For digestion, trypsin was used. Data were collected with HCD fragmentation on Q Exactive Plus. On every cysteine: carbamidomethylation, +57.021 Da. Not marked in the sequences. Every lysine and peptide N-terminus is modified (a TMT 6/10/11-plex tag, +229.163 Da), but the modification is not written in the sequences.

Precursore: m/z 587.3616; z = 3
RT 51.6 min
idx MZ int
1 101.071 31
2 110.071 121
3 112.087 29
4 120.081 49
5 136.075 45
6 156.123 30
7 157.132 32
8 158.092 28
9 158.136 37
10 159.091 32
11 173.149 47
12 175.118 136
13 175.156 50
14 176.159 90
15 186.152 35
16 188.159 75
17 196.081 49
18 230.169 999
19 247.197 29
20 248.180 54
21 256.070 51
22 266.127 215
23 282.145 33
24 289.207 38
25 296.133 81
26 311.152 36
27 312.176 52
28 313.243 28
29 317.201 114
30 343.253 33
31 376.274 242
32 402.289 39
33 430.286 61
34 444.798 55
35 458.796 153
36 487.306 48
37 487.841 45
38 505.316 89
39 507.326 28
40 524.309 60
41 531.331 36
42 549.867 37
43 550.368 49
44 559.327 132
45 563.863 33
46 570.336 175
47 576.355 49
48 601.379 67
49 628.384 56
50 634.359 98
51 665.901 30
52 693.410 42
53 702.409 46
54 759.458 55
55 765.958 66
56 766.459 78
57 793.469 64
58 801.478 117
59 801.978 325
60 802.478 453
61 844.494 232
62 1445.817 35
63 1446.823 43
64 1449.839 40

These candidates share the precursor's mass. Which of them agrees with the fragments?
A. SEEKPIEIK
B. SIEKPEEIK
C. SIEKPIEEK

Answer C: SIEKPIEEK.

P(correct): 0.99
Peak assignments: 376.27: y1 | 505.32: y2 | 634.36: y3 | 844.49: y5 | 601.38: y6++ | 665.90: y7++ | 317.20: b1 | 430.29: b2 | 559.33: b3 | 458.80: b4++ | 507.33: b5++ | 563.86: b6++ | 628.38: b7++ | 487.31: y2-H2O | 289.21: a1 | 402.29: a2 | 531.33: a3 | 230.17: tag ion